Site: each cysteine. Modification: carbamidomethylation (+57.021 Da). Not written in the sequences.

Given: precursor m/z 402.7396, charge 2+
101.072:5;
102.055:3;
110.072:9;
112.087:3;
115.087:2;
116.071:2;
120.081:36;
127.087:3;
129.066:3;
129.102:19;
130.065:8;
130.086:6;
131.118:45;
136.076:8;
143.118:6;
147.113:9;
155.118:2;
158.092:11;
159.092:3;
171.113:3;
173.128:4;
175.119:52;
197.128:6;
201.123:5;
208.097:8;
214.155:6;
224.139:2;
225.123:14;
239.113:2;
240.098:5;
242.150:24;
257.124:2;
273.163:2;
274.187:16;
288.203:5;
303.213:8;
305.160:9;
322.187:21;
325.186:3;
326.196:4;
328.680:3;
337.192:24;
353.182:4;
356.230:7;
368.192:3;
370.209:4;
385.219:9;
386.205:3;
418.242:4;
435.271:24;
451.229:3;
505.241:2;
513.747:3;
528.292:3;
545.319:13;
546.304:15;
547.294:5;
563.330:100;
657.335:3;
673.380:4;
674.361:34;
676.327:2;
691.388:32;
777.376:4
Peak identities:
m/z 175.119: y1 +R
m/z 322.187: y2 +F
m/z 435.271: y3 +L
m/z 563.330: y5 +AG
m/z 691.388: y6 +Q
m/z 242.150: b2 +LQ
m/z 370.209: b4 +AG
m/z 158.092: y1-NH3
m/z 305.160: y2-NH3
m/z 418.242: y3-NH3
m/z 546.304: y5-NH3
m/z 674.361: y6-NH3
m/z 224.139: b2-H2O
m/z 225.123: b2-NH3
m/z 353.182: b4-NH3
m/z 214.155: a2
m/z 129.066: internal-AG
m/z 143.118: internal-GL-CO
m/z 171.113: internal-GL
m/z 257.124: internal-QAG
m/z 101.072: Imm-Q
m/z 112.087: Imm-R-NH3
m/z 120.081: Imm-F
Putative IDs:
#1 LQAGLFR: 50%
#2 LQALGFR: 25%
Measured neutral mass: 803.465 Da

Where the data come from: The sample was taken from Mus musculus. Recorded for this sample: genotype: wild type; material: forebrain; extract: integral membrane fraction (carbonate-extracted); time: adult. Protein cleavage by trypsin.